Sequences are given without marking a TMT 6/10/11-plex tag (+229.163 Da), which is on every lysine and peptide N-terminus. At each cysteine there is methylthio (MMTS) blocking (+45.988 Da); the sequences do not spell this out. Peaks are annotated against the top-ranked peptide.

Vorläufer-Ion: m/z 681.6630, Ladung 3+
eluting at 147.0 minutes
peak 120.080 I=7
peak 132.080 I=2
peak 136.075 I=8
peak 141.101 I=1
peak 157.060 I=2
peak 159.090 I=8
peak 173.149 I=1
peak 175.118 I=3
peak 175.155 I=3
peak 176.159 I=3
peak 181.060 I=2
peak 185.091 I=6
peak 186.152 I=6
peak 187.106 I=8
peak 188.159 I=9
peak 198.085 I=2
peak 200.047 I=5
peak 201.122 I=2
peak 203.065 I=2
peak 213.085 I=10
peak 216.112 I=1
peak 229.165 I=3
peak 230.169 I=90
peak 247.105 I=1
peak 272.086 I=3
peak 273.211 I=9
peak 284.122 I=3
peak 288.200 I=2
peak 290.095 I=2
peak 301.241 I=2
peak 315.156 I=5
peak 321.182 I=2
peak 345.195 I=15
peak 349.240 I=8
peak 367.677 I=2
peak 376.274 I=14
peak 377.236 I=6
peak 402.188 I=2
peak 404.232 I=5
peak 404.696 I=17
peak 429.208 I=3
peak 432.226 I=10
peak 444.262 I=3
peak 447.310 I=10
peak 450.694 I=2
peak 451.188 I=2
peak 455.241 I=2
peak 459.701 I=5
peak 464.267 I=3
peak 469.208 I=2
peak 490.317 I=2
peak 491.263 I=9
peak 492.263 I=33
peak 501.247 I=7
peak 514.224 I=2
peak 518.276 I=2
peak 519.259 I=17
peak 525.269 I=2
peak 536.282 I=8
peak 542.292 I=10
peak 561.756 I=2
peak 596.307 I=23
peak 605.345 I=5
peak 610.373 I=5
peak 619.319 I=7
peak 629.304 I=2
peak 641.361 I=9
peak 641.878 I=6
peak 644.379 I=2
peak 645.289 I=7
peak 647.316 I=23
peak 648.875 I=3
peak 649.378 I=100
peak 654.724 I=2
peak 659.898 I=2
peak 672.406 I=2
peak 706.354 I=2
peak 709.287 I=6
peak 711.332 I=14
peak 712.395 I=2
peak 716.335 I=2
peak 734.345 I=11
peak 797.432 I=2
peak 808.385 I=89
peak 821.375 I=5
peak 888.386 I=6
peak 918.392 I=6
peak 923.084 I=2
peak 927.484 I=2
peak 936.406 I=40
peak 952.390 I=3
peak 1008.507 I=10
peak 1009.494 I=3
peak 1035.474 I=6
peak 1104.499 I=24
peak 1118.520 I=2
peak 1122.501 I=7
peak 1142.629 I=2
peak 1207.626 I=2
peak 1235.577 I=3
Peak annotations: 447.310 -> y2, 596.307 -> y3, 711.332 -> y4, 808.385 -> y5, 404.696 -> y5++, 1008.507 -> y7, 345.195 -> b1, 432.226 -> b2, 519.259 -> b3, 647.316 -> b4, 734.345 -> b5, 821.375 -> b6, 936.406 -> b7, 1035.474 -> b8, 1122.501 -> b9, 1235.577 -> b10, 501.247 -> b3-H2O, 629.304 -> b4-H2O, 716.335 -> b5-H2O, 918.392 -> b7-H2O, 1104.499 -> b9-H2O, 404.232 -> a2, 491.263 -> a3, 619.319 -> a4, 706.354 -> a5, 185.091 -> int PD-CO, 187.106 -> int VS, 201.122 -> int SL, 203.065 -> int SD, 213.085 -> int PD, 272.086 -> int SSD-H2O, 290.095 -> int SSD, 230.169 -> intact tag
Likeliest peptide: DSSQSSDVSLPDCKA [very high]
Mods: only the fixed ones | Molecular formula: C77[13C]8H141N19[15N]2O32S2 | Calculated monoisotopic mass: 2041.9702 Da | Precursor error: -1.5 ppm | Matched intensity: 56% | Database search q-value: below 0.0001

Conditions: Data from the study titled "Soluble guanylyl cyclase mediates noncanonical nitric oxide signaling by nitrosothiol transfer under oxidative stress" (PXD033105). Species listed for the study: Mus musculus and Rattus norvegicus. Proteins were digested with trypsin. These spectra were measured on Q Exactive HF.